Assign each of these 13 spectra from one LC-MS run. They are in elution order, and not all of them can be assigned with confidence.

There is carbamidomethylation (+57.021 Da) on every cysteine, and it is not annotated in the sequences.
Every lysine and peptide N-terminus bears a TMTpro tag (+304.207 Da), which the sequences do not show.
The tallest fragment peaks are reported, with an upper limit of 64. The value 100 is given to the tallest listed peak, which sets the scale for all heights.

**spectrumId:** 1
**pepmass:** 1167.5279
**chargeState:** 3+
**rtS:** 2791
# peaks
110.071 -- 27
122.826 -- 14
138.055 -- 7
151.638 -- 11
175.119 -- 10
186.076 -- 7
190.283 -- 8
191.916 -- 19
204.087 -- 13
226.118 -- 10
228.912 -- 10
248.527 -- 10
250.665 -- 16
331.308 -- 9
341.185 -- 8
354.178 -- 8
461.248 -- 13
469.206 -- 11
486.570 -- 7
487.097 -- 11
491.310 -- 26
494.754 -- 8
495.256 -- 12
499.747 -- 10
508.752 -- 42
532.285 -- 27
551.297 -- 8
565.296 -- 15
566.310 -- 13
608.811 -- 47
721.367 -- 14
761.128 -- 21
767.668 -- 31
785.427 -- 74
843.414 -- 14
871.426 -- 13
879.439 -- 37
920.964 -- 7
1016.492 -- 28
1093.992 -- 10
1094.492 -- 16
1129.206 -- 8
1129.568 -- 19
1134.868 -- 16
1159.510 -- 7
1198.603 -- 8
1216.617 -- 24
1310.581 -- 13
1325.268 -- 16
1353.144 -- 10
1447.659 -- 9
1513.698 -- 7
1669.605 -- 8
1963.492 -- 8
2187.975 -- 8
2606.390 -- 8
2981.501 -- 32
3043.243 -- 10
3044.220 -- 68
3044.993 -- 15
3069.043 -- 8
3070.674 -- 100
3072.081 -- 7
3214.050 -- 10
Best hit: SSSPSEHLSPQQDGVDTSCSTGS(ph)PGVATANR
ID confidence: 55%
Could also be: SSSPSEHLSPQQDGVDTSCS(ph)TGSPGVATANR (15%); SSSPSEHLSPQQDGVDTS(ph)CSTGSPGVATANR (10%); SSSPSEHLSPQQDGVDTSCST(ph)GSPGVATANR (5%); something unlisted (15%)
Too few site-determining ions to place the modification firmly.
Assignments (top candidate):
  110.071 imm(H)
  175.119 y1
  226.118 int(PQ)
  354.178 int(PQQ)
  461.248 y4
  469.206 int(PQQD)
  499.747 b7-H2O 2+
  508.752 b7 2+
  532.285 y5
  565.296 b8 2+
  566.310 b3
  608.811 b9 2+
  721.367 b11 2+
  785.427 y8
  871.426 b14 2+
  879.439 b6
  920.964 b15 2+
  1016.492 b7
  1093.992 y22-H3PO4 2+
  1094.492 y22-H3PO4 2+ M+1
  1134.868 prec-H3PO4 3+
  1198.603 b9-H2O
  1216.617 b9
  1447.659 y15-H3PO4

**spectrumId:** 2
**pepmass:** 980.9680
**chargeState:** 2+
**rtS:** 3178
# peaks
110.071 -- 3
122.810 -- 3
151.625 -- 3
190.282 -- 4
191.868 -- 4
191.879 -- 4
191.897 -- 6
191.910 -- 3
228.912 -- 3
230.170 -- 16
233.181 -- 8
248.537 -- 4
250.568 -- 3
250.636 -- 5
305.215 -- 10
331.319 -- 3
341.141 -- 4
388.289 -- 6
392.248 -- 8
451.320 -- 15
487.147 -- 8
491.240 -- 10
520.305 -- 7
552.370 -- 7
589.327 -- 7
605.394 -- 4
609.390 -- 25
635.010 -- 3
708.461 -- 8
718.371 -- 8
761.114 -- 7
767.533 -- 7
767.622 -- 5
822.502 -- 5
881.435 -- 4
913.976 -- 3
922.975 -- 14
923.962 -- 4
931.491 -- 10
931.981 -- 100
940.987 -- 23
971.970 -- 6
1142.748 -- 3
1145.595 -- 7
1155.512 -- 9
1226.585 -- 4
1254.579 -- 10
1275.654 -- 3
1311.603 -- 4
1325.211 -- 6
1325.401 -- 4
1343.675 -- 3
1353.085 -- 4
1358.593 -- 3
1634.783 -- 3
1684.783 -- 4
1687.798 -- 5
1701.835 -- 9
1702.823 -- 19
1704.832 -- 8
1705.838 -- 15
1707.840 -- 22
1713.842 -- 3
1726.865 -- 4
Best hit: SQS(ph)EYCNVGTK
ID confidence: 99%
Could also be: none in contention
Molecular formula: C67[13C]14H132N17[15N]4O30PS; Calculated mass: 1959.9258 Da; Intensity explained: 44%; Backbone bonds with an ion: 8 of 10
Assignments:
  305.215 whole tag
  392.248 b1
  451.320 y1
  520.305 b2
  552.370 y2
  589.327 b3-H3PO4
  609.390 y3
  708.461 y4
  718.371 b4-H3PO4
  822.502 y5
  881.435 b5-H3PO4
  931.981 prec-H3PO4 2+
  971.970 prec-H2O 2+
  1145.595 y7
  1155.512 b7-H3PO4
  1254.579 b8-H3PO4
  1311.603 b9-H3PO4

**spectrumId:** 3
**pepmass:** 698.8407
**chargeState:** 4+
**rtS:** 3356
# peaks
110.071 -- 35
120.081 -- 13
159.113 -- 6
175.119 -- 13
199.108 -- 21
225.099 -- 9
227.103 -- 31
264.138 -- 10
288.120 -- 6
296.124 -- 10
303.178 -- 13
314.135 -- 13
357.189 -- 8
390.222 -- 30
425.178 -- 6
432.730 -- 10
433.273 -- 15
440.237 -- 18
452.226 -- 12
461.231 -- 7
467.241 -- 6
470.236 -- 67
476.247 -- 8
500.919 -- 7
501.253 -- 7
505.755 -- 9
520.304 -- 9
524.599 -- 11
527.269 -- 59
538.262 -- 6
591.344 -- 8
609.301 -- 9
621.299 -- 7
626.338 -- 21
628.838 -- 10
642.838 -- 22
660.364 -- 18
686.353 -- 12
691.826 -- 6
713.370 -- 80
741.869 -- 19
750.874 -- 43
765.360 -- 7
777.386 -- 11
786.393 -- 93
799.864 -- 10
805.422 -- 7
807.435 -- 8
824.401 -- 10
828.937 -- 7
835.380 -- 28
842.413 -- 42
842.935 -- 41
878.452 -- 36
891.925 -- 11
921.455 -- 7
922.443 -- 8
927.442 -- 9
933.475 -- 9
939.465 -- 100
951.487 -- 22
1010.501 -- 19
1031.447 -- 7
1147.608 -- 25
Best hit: QSAS(ph)FGSPVHSEALAPESVSHQR
ID confidence: 90%
Could also be: QSASFGS(ph)PVHSEALAPESVSHQR (5%)
Too few site-determining ions to place the modification firmly.
Molecular formula: C110[13C]7H184N33[15N]2O42P; Calculated mass: 2791.3251 Da; Intensity explained: 86%; Backbone bonds with an ion: 15 of 22
Assignments (top candidate):
  110.071 imm(H)
  120.081 imm(F)
  175.119 y1
  199.108 int(PE-CO)
  225.099 int(HS)
  227.103 int(PE)
  264.138 y4 2+
  288.120 int(SEA)
  296.124 int(PES-H2O)
  303.178 y2
  314.135 int(PES)
  357.189 y6 2+
  425.178 int(HSEA)
  433.273 b1
  440.237 y3
  452.226 int(VSHQ)
  461.231 y8-H2O 2+
  470.236 y8 2+
  505.755 y9 2+
  520.304 b2
  527.269 y4
  591.344 b3
  621.299 int(PVHSEA)
  626.338 y5
  642.838 b10-H3PO4 2+
  660.364 b4-H3PO4
  686.353 b11-H3PO4 2+
  691.826 b10 2+
  713.370 y6
  750.874 b12-H3PO4 2+
  786.393 b13-H3PO4 2+
  799.864 b12 2+
  807.435 b5-H3PO4
  824.401 y7-H2O
  835.380 b13 2+
  842.413 y7
  842.935 b14-H3PO4 2+
  878.452 b15-H3PO4 2+
  891.925 b14 2+
  921.455 y8-H2O
  922.443 y8-NH3
  927.442 b15 2+
  939.465 y8
  951.487 b7-H3PO4
  1010.501 y9
  1031.447 b7-H2O
  1147.608 b9-H3PO4

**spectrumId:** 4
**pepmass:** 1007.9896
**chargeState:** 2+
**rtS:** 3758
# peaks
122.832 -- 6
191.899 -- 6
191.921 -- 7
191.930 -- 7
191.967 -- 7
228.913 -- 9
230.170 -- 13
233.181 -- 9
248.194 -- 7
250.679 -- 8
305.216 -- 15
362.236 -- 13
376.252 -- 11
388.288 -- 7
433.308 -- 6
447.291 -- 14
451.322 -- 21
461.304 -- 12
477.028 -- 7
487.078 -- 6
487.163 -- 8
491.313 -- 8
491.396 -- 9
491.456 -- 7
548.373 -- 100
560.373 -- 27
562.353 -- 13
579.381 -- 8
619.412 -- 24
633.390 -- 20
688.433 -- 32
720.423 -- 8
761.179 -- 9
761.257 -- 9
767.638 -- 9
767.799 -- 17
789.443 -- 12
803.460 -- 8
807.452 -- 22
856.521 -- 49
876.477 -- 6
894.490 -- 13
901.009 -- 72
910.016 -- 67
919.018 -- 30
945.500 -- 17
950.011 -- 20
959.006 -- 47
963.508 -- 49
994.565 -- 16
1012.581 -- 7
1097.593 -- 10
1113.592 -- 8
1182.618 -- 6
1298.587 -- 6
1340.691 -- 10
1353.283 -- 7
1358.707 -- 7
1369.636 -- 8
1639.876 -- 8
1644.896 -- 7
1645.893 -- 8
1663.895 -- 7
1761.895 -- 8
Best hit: GVTASSSS(ph)PAS(ph)APK
ID confidence: 98%
Could also be: none in contention
Molecular formula: C67[13C]14H139N17[15N]4O33P2; Calculated mass: 2013.9670 Da; Intensity explained: 46%; Backbone bonds with an ion: 10 of 13
Assignments:
  305.216 whole tag
  362.236 b1
  433.308 a2
  451.322 y1
  461.304 b2
  548.373 y2
  562.353 b3
  619.412 y3
  633.390 b4
  688.433 y4-H3PO4
  720.423 b5
  789.443 b6-H2O
  807.452 b6
  856.521 y6-H3PO4
  876.477 b7-H2O
  894.490 b7
  959.006 prec-H3PO4 2+
  963.508 b8-H3PO4
  1298.587 b11-H3PO4
  1369.636 b12-H3PO4

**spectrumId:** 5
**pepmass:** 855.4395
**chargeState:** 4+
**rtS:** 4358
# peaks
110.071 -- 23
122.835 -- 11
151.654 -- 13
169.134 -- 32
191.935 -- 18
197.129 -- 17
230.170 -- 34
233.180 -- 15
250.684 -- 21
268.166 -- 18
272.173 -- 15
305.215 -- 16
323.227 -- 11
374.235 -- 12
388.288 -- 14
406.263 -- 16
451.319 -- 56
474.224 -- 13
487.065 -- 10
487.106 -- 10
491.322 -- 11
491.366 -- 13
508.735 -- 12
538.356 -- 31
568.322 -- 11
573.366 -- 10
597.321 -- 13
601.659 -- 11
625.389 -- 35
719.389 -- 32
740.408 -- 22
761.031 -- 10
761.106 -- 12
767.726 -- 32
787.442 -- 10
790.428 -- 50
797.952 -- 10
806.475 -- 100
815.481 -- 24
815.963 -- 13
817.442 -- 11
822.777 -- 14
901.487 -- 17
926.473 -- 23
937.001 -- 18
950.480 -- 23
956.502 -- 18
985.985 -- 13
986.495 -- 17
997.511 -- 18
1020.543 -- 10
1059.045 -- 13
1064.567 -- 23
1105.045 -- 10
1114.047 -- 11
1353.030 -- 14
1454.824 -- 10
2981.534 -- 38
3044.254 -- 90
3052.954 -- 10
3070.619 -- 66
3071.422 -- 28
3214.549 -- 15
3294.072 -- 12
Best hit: GLEDAPS(ph)PSKGGDAPSAPVAADDSSK
ID confidence: 85%
Could also be: GLEDAPSPS(ph)KGGDAPSAPVAADDSSK (5%)
Too few site-determining ions to place the modification firmly.
Molecular formula: C124[13C]21H236N31[15N]6O54P; Calculated mass: 3417.7123 Da; Intensity explained: 34%; Backbone bonds with an ion: 11 of 25
Assignments (top candidate):
  268.166 int(APV)
  305.215 whole tag
  451.319 y1
  538.356 y2
  597.321 y9 2+
  625.389 y3
  719.389 b4
  740.408 y4
  790.428 b5
  901.487 b13-H3PO4 2+
  926.473 y6
  937.001 b14-H3PO4 2+
  950.480 b13 2+
  956.502 b7-H3PO4
  985.985 b14 2+
  986.495 b14 2+ M+1
  997.511 y7
  1064.567 b17-H3PO4 2+
  1105.045 b17-NH3 2+

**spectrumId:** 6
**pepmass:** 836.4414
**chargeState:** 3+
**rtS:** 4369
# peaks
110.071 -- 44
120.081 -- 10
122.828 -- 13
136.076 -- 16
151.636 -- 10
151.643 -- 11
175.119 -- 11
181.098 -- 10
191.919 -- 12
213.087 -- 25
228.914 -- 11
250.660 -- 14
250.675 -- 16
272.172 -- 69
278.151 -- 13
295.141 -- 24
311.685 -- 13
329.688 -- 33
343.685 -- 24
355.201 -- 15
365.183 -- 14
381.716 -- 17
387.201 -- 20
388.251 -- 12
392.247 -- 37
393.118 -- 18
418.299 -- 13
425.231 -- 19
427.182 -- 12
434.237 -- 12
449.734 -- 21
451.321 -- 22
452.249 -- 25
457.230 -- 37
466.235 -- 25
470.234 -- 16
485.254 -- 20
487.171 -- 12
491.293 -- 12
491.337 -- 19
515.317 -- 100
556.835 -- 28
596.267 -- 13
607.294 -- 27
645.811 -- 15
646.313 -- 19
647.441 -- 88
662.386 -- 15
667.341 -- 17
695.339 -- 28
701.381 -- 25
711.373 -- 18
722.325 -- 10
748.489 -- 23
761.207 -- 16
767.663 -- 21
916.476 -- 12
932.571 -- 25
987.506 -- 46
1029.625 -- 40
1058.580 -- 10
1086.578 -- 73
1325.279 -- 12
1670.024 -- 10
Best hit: SPPDQSAVPNT(ph)PPSTPVK
ID confidence: 99%
Could also be: none in contention
Molecular formula: C95[13C]14H178N23[15N]4O37P; Calculated mass: 2506.2966 Da; Intensity explained: 41%; Backbone bonds with an ion: 10 of 17
Assignments:
  355.201 int(SAVP)
  392.247 b1
  393.118 int(PNT(ph))
  451.321 y1
  515.317 y7 2+
  556.835 y8-H3PO4 2+
  596.267 int(PPDQSA)
  647.441 y3
  662.386 y10-H3PO4 2+
  701.381 b4
  711.373 y10 2+
  748.489 y4
  916.476 b6
  932.571 y6
  987.506 b7
  1029.625 y7
  1058.580 a8
  1086.578 b8

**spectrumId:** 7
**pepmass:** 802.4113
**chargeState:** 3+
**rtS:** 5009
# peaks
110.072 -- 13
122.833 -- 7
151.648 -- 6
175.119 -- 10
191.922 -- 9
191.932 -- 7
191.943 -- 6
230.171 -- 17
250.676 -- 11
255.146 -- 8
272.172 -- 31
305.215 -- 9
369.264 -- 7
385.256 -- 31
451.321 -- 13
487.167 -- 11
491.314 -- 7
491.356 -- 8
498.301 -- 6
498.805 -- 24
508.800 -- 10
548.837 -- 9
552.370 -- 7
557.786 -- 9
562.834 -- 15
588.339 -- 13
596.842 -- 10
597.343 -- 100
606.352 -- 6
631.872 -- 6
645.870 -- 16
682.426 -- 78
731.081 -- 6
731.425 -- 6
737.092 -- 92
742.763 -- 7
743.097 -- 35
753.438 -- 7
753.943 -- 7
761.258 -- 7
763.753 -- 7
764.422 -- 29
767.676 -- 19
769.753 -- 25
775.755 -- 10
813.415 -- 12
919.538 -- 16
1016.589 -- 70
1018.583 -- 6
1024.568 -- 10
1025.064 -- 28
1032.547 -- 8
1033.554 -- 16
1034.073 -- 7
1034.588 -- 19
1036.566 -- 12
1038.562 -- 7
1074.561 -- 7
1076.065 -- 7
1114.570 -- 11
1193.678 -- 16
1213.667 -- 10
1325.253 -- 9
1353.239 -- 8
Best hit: KGSDGAS(ph)PPAS(ph)PSIIPR
ID confidence: 99%
Could also be: none in contention
Molecular formula: C86[13C]14H169N23[15N]4O36P2; Calculated mass: 2404.2050 Da; Intensity explained: 47%; Backbone bonds with an ion: 8 of 16
Assignments:
  175.119 y1
  255.146 y2-NH3
  272.172 y2
  305.215 whole tag
  369.264 b1 2+
  385.256 y3
  498.805 b4 2+
  508.800 y10-H3PO4 2+
  557.786 y10 2+
  562.834 b6 2+
  597.343 b7-H3PO4 2+
  645.870 b8-H3PO4 2+
  682.426 y6
  769.753 prec-H3PO4 3+
  813.415 b11-H3PO4 2+
  919.538 y9-H3PO4
  1016.589 y10-H3PO4
  1114.570 y10
  1193.678 b7-H3PO4

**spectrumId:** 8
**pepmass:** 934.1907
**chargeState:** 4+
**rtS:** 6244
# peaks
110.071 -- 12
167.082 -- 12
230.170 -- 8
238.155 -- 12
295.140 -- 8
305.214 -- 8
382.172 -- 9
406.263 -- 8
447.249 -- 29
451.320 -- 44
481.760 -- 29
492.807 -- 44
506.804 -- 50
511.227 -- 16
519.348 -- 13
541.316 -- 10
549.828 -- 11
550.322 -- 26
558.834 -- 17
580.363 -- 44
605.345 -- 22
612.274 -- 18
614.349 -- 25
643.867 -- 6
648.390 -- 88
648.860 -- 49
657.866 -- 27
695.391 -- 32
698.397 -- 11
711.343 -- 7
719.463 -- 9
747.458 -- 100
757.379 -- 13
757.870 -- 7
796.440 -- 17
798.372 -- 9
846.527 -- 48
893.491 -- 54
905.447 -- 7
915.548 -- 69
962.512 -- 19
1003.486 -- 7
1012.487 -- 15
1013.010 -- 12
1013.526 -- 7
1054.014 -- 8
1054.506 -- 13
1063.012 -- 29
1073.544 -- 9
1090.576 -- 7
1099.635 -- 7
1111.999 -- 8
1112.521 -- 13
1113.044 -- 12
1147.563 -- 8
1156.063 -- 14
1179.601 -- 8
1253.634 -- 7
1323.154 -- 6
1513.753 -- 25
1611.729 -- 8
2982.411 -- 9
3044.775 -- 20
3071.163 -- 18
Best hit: TLEVVS(ph)PSQSVTGSAGHTPYYQS(ph)PTDEK
ID confidence: 99%
Could also be: none in contention
Molecular formula: C144[13C]14H249N35[15N]4O60P2; Calculated mass: 3732.7458 Da; Intensity explained: 58%; Backbone bonds with an ion: 13 of 27
Assignments:
  110.071 imm(H)
  305.214 whole tag
  406.263 b1
  447.249 y5 2+
  451.320 y1
  481.760 y6-H3PO4 2+
  519.348 b2
  580.363 y2
  648.390 b3
  695.391 y3
  719.463 a4
  747.458 b4
  757.379 y10-H3PO4 2+
  796.440 y4
  846.527 b5
  893.491 y5
  915.548 b6-H3PO4
  962.512 y6-H3PO4
  1012.487 y16-H3PO4 2+
  1013.526 b6
  1063.012 y17-H3PO4 2+
  1090.576 y7-H3PO4
  1099.635 b8-H3PO4
  1111.999 y17 2+
  1156.063 y19-H3PO4 2+
  1179.601 b8-H2O
  1253.634 y8-H3PO4
  1513.753 y10-H3PO4
  1611.729 y10

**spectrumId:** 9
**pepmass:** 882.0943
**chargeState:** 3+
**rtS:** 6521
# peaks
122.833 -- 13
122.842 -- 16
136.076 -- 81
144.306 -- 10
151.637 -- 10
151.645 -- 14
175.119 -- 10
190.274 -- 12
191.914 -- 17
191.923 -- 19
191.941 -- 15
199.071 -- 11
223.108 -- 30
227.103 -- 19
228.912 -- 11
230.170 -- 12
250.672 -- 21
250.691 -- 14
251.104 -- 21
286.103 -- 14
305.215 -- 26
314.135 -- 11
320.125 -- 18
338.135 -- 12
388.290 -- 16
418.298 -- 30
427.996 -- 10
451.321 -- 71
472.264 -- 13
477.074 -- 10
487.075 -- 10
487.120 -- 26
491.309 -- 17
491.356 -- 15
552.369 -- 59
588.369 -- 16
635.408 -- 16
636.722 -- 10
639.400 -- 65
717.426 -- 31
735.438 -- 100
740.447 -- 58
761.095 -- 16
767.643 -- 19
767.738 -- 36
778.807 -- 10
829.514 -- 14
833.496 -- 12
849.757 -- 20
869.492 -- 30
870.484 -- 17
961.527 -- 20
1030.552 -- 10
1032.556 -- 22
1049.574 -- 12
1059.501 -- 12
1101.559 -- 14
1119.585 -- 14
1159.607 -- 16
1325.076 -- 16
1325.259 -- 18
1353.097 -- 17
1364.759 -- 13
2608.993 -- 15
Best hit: ITS(ph)FPESESYSYETSTK
ID confidence: 85%
Could also be: IT(ph)SFPESESYSYETSTK (15%)
Too few site-determining ions to place the modification firmly.
Molecular formula: C102[13C]14H177N20[15N]4O43P; Calculated mass: 2643.2490 Da; Intensity explained: 53%; Backbone bonds with an ion: 9 of 16
Assignments (top candidate):
  136.076 imm(Y)
  223.108 int(SY-CO)
  227.103 int(PE)
  251.104 int(SY)
  305.215 whole tag
  314.135 int(PES)
  320.125 int(SYS-H2O)
  338.135 int(SYS)
  418.298 b1
  451.321 y1
  491.356 a2
  552.369 y2
  588.369 b3-H3PO4
  639.400 y3
  735.438 b4-H3PO4
  740.447 y4
  869.492 y5
  961.527 b6-H3PO4
  1032.556 y6
  1059.501 b6
  1119.585 y7

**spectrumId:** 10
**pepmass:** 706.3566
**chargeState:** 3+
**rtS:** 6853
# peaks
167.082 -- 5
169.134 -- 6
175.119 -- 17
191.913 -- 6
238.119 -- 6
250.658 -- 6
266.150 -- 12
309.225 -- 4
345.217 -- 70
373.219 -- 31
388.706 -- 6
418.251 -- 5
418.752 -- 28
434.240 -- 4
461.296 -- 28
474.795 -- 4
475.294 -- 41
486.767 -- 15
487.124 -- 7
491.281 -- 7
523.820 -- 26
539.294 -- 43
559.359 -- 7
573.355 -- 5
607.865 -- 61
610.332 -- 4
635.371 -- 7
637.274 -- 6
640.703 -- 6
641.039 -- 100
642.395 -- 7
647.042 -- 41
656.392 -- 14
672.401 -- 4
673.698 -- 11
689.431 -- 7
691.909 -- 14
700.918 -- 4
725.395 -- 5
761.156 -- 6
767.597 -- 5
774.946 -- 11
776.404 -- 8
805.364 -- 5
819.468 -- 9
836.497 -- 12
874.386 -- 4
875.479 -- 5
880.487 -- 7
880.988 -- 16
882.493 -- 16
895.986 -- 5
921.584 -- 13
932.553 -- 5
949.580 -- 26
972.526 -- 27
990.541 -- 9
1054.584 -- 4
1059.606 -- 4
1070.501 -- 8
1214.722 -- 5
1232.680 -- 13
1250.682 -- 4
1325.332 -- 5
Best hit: RIDFIPVS(ph)PAPS(ph)PTR
ID confidence: 98%
Could also be: none in contention
Molecular formula: C83[13C]7H148N22[15N]2O30P2; Calculated mass: 2116.0444 Da; Intensity explained: 53%; Backbone bonds with an ion: 9 of 14
Assignments:
  175.119 y1
  266.150 int(PAP)
  345.217 b3 2+
  373.219 y3
  418.752 b4 2+
  475.294 b5 2+
  523.820 b6 2+
  539.294 y5-H3PO4
  573.355 b7 2+
  607.865 b8-H3PO4 2+
  610.332 y6-H3PO4
  637.274 y5
  656.392 b9-H3PO4 2+
  672.401 b3-NH3
  673.698 prec-H3PO4 3+
  689.431 b3
  691.909 b10-H3PO4 2+
  805.364 y7
  819.468 b4-NH3
  836.497 b4
  874.386 y8-H3PO4
  921.584 a5
  932.553 b5-NH3
  949.580 b5
  1070.501 y10-H3PO4
  1214.722 b8-H3PO4

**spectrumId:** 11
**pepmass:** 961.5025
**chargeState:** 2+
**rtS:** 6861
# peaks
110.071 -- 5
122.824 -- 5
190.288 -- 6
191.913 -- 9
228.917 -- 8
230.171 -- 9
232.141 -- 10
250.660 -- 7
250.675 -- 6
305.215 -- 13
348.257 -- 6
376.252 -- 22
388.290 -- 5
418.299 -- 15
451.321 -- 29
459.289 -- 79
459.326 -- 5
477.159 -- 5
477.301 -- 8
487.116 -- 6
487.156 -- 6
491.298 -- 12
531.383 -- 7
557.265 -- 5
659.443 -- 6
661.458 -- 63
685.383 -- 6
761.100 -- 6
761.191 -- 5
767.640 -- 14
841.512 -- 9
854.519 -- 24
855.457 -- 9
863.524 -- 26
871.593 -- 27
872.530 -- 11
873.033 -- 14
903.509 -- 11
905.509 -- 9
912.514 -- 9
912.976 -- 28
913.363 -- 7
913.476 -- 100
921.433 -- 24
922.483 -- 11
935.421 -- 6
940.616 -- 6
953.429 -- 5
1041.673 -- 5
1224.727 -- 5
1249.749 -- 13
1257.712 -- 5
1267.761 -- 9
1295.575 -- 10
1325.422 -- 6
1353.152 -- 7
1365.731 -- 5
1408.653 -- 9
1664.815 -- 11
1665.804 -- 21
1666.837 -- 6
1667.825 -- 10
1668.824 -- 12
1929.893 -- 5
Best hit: AT(ph)PETS(ph)PLPLK
ID confidence: 95%
Could also be: none in contention
Molecular formula: C68[13C]14H140N14[15N]4O29P2; Calculated mass: 1920.9860 Da; Intensity explained: 33%; Backbone bonds with an ion: 5 of 10
Assignments:
  305.215 whole tag
  348.257 a1
  376.252 b1
  451.321 y1
  459.289 b2-H3PO4
  557.265 b2
  661.458 y3
  685.383 b4-H3PO4
  871.593 y5
  912.514 prec-H3PO4 2+
  940.616 y6-H3PO4
  953.429 b6-H3PO4
  1267.761 y9-H3PO4
  1365.731 y9

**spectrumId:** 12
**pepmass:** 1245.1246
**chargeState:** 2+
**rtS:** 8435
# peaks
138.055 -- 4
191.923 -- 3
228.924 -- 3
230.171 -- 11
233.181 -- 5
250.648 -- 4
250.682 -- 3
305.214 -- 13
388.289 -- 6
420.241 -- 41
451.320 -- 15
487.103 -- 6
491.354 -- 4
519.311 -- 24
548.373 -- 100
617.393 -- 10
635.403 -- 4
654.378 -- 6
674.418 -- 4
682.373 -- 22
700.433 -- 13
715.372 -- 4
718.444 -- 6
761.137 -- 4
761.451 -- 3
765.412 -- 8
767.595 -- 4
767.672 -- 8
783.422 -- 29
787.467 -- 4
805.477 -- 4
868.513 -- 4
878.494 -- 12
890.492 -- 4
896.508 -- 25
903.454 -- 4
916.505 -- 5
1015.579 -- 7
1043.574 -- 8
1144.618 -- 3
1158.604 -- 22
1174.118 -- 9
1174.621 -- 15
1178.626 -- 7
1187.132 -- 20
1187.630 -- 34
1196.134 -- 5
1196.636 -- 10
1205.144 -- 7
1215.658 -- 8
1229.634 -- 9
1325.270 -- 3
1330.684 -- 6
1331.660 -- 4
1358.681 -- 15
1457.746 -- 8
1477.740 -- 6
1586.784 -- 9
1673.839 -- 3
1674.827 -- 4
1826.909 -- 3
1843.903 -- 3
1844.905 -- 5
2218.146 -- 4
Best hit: DVYTIFDAEVESTS(ph)PK
ID confidence: 98%
Could also be: none in contention
Molecular formula: C96[13C]14H172N19[15N]4O39P; Calculated mass: 2488.2271 Da; Intensity explained: 65%; Backbone bonds with an ion: 15 of 15
Assignments:
  305.214 whole tag
  420.241 b1
  451.320 y1
  519.311 b2
  548.373 y2
  617.393 y3-H3PO4
  654.378 a3
  682.373 b3
  715.372 y3
  718.444 y4-H3PO4
  765.412 b4-H2O
  783.422 b4
  805.477 y5-H3PO4
  868.513 a5
  878.494 b5-H2O
  896.508 b5
  903.454 y5
  1015.579 a6
  1043.574 b6
  1158.604 b7
  1196.134 prec-H3PO4 2+
  1196.636 prec-H3PO4 2+ M+1
  1229.634 b8
  1330.684 a9
  1358.681 b9
  1457.746 b10
  1586.784 b11
  1673.839 b12
  1843.903 b14-H3PO4
  1844.905 b14-H3PO4 M+1

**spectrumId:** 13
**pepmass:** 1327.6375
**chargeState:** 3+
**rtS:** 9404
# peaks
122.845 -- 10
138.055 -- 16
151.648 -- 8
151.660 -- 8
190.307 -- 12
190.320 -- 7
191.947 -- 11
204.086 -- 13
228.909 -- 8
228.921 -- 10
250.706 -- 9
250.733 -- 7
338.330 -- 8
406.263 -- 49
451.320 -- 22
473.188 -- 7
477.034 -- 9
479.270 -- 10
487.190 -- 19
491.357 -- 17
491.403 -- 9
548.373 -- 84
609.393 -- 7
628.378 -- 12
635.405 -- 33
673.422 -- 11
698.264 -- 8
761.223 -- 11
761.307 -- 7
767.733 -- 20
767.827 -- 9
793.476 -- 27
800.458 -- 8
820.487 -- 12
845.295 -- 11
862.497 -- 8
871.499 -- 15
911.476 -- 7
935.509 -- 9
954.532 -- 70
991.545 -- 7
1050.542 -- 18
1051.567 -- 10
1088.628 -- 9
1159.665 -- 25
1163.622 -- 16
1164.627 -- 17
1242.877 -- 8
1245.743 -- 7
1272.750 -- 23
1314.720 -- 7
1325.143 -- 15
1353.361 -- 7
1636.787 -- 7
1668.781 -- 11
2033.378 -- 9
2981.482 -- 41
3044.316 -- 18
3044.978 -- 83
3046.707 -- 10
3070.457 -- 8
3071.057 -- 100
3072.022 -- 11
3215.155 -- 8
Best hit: TPGLSQSLALSSDES(ph)LDM(ox)IDDEILDDGQSPK
ID confidence: 35%
Could also be: TPGLSQSLALSS(ph)DESLDM(ox)IDDEILDDGQSPK (35%); TPGLSQSLALS(ph)SDESLDM(ox)IDDEILDDGQSPK (25%)
Too few site-determining ions to place the modification firmly.
Assignments (top candidate):
  406.263 b1
  451.320 y1
  473.188 int(IDDE)
  548.373 y2
  635.405 y3
  673.422 b4
  820.487 y5
  935.509 y6
  1050.542 y7
  1088.628 b8
  1159.665 b9
  1163.622 y8
  1164.627 y8 M+1
  1272.750 b10

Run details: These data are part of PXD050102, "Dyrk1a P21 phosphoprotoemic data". This one is from Mus musculus. Experimental condition: material: whole brain; time: postnatal day 21; extract: phosphopeptide immunoaffinity enrichment. Digestion enzyme: trypsin. Acquired on Orbitrap Fusion with HCD.